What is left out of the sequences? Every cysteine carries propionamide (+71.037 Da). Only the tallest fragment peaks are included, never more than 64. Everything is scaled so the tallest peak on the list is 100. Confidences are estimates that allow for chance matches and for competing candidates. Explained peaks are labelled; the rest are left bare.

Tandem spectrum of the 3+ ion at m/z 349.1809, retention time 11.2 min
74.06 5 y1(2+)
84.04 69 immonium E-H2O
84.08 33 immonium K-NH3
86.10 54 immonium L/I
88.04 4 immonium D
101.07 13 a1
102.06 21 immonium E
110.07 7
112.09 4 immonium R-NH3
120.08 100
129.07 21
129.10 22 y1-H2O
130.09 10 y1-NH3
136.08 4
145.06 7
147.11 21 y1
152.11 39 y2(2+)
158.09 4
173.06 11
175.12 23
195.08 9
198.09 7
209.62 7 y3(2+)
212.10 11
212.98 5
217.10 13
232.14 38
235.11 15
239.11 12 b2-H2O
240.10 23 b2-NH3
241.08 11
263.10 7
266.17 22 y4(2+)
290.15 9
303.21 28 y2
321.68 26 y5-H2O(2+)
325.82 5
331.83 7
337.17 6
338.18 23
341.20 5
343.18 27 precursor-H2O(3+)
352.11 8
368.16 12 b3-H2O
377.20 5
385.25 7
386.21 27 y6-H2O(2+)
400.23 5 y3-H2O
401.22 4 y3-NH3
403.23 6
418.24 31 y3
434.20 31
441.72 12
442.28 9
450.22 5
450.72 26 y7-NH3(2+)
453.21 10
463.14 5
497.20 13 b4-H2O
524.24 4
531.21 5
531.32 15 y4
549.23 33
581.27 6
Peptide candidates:
1) QQEELDRK (0.99)
PTMs: none | Elemental formula: C42H72N14O17 | Error: +0.8 ppm | From protein: Secretory carrier-associated membrane protein (SCAMP2, A0A3Q1NFI0) | Location: 88-95 | Protein's organism: Bos taurus | Residues the ladder does not order: Q1-E4

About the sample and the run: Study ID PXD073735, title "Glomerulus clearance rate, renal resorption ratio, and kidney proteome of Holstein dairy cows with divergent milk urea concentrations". Source organism: Bos taurus. Sample conditions: strain: German Holstein; material: kidney cortex and medulla; medium: total mixed ration, 15% crude protein. The protease here was trypsin. Acquisition instrument: Q Exactive HF.